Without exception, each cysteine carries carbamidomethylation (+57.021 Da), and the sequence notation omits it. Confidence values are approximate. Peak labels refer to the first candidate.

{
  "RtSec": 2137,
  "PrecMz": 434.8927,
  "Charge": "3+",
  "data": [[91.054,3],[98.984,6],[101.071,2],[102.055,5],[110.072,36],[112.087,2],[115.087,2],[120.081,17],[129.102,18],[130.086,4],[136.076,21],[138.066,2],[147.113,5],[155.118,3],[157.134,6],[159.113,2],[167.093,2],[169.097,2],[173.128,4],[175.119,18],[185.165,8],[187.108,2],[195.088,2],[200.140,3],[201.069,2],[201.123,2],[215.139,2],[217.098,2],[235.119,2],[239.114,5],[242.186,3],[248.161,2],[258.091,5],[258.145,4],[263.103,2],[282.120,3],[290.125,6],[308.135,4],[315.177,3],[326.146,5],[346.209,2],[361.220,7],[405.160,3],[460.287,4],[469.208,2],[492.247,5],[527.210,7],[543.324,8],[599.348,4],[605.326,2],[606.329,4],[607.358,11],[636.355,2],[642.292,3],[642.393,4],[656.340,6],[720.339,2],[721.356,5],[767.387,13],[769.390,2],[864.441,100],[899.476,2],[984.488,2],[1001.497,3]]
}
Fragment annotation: 175.119 is y1; 361.220 is y3; 460.287 is y4; 607.358 is y5; 767.387 is y6; 864.441 is y7; 1001.497 is y8; 201.123 is b2; 492.247 is y8-H2O^2; 173.128 is a2; 159.113 is internal VS-CO; 169.097 is internal VS-H2O; 187.108 is internal VS; 235.119 is internal HP; 239.114 is internal TH; 258.091 is internal PC; 308.135 is internal STH-H2O; 326.146 is internal STH; 405.160 is internal PCF; 110.072 is imm H; 112.087 is imm R-NH3; 120.081 is imm F
Sequence: LSTHPCFVSVR (99%)
Mods: only the fixed ones
Monoisotopic mass: 1301.6550 Da
Matched intensity: 59%
Cleavages seen: 8 of 10
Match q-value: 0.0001
From protein: Putative heat shock protein (G4VJ99)
Protein's organism: Schistosoma mansoni
Measured neutral mass: 1301.656 Da

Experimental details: Organism: Schistosoma mansoni. Recorded for this sample: material: esophageal fragment; time: adult, 45 days after mouse infection. For digestion, trypsin was used.